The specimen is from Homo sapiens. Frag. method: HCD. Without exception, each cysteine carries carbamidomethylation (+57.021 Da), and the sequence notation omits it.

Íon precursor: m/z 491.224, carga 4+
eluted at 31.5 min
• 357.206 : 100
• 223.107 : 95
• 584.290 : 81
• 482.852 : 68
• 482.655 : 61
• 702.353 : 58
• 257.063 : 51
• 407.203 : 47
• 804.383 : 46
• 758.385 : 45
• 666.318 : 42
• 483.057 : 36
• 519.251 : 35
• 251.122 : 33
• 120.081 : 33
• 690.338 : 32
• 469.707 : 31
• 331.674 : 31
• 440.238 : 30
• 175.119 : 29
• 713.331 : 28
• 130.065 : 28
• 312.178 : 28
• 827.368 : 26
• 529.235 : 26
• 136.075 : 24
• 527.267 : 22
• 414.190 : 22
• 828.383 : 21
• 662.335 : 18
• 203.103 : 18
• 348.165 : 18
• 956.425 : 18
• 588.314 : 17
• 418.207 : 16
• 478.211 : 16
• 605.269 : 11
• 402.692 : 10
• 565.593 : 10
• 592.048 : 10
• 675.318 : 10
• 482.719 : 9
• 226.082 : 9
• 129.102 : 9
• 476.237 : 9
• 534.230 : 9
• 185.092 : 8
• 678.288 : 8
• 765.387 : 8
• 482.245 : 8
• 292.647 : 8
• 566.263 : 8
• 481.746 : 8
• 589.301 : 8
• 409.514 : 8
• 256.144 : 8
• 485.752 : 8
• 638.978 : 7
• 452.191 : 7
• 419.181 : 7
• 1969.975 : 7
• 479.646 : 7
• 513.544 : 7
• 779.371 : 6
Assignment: SYRPWNTTENEGSQHR [high, 99%]
Chemical formula: C82H120N28O29 | Calculated mass: 1960.8776 Da | Matched intensity: 41% | Source protein: Potassium voltage-gated channel subfamily V member 2 (KCNV2, Q8TDN2) | Position in protein: 12-27 | Precursor neutral mass: 1960.867 Da
Fragment assignments: a2 at 223.107, y5 at 584.290, b3 at 407.203, b6 at 804.383, b5 at 690.338, y8-H2O²⁺ at 469.707, y3 at 440.238, y1 at 175.119, y6 at 713.331, y2 at 312.178, y7 at 827.368, y9²⁺ at 529.235, immonium Y at 136.075, y4 at 527.267, y7²⁺ at 414.190, a5 at 662.335, y6-H2O²⁺ at 348.165, y8 at 956.425, b6²⁺ at 402.692, y5²⁺ at 292.647